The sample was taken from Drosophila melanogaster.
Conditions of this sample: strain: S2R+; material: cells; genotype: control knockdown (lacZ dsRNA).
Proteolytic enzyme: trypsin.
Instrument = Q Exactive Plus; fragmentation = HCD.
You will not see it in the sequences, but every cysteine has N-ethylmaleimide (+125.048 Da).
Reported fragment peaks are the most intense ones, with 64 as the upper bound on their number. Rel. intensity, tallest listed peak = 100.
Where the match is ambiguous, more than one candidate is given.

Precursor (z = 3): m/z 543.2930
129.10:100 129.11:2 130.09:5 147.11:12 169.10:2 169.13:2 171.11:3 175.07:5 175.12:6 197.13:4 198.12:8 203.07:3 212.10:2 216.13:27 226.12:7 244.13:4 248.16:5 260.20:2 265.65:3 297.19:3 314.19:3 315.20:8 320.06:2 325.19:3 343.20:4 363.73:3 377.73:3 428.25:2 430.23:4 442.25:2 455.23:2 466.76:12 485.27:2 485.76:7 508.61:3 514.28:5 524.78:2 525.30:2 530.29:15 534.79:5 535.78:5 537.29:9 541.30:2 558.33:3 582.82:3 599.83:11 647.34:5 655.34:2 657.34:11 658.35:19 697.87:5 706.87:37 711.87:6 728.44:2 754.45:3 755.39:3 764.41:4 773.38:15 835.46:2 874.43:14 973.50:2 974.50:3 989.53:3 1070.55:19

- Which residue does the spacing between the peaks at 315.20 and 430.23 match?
  Here the gap is 115.03, a match for aspartate (D) with its residue mass of 115.03.

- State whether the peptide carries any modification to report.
  The answer is yes: deamidation on N9.

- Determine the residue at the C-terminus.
  Lysine (K).

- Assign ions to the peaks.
  147.11	y1
248.16	y2
530.29	y5
265.65	y5++
658.35	y7
773.38	y8
874.43	y9
973.50	y10
1070.55	y11
535.78	y11++
599.83	y12++
657.34	y13++
706.87	y14++
514.28	y15+++
216.13	b2
315.20	b3
430.23	b4
558.33	b5
754.45	b7
377.73	b7++
428.25	b8++
485.76	b9++
655.34	b13++
129.10	y1-H2O
130.09	y1-NH3
697.87	y14-H2O++
198.12	b2-H2O
297.19	b3-H2O
541.30	b5-NH3
537.29	precursor-H2O+++
169.10	internal AP
169.13	internal PV-CO
197.13	internal PV
212.10	internal PN
226.12	internal GAP
244.13	internal DK
343.20	internal KVD

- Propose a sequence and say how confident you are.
  SKVDKPVTN(deam)GAPNATK (prob. 99%)